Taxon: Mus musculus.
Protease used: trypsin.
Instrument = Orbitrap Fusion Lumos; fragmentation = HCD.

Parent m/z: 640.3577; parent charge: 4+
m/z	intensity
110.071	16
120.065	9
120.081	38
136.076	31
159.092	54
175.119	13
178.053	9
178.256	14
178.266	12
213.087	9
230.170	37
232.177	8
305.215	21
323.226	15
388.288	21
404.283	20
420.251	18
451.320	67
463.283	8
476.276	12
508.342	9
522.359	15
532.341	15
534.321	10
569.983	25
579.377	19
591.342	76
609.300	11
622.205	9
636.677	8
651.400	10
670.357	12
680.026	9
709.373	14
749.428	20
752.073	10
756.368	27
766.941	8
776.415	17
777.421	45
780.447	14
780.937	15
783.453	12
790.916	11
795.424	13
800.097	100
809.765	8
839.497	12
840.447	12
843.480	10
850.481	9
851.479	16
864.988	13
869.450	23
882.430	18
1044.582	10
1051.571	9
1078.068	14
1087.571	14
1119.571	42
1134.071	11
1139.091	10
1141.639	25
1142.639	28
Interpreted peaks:
y1	451.320
y2	522.359
y3	651.400
y5	851.479
y8^2	790.916
y9^2	840.447
y14^2	1078.068
b1	404.283
b3	532.341
immonium F	120.081
cleaved tag	305.215
Peptide: (tmtpro)-VGAFTVVC(cam)K(tmtpro)DAEEAK(tmtpro) with a sodium ion in place of a proton (+21.982 Da); the site is not settled, 0.90
Protein: Aspartate aminotransferase, mitochondrial (Got2, P05202) | Precursor neutral mass: 2557.402 Da